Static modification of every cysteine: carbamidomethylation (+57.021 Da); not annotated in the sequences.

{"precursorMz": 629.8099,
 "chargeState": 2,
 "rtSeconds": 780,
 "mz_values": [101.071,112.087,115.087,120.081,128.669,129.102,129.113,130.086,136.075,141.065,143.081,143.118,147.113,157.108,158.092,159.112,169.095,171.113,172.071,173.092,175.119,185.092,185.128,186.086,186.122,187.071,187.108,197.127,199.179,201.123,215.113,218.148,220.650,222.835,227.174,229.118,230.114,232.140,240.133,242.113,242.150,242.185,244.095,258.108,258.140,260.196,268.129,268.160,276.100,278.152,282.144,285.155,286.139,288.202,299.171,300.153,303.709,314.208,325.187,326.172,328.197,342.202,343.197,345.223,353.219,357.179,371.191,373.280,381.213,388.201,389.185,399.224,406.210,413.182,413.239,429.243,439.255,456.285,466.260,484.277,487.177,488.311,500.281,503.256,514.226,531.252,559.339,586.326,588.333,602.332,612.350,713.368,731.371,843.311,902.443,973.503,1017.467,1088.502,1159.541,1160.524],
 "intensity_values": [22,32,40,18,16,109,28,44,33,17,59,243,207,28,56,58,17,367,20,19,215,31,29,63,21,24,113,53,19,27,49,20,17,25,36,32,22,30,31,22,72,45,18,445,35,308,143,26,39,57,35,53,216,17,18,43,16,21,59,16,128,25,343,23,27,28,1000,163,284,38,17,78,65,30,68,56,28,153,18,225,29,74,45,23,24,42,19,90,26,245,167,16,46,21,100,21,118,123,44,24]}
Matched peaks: 101.071 is immonium Q; 129.102 is y1-H2O; 130.086 is y1-NH3; 143.118 is a2; 147.113 is y1; 171.113 is b2; 242.150 is b3; 244.095 is ADG internal; 258.108 is AAD internal; 278.152 is y2; 325.187 is PVQ internal; 326.172 is EPV internal; 357.179 is b4; 388.201 is y3-H2O; 389.185 is y3-NH3; 406.210 is y3; 602.332 is y5; 713.368 is y6-H2O; 731.371 is y6; 902.443 is y8; 1017.467 is y9; 1088.502 is y10; 1159.541 is y11
Interpretation: VAADGNEPVQMK - 99%
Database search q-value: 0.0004 | Neutral mass: 1257.605 Da | Order taken from the database: G5-N6, P8-V9

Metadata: Sample species: Arabidopsis thaliana. The study looks for proteins that interact with QQS in Arabidopsis anthers at flower stages 12-15. Anthers from plants overexpressing tagged QQS (35S:QQS-Flag or 35S:QQS-GFP) and from wild type were immunoprecipitated with anti-FLAG or anti-GFP and analysed by MS. Wild type serves as the background control for each tag. Enzyme: trypsin. Recorded with HCD fragmentation (instrument: LTQ).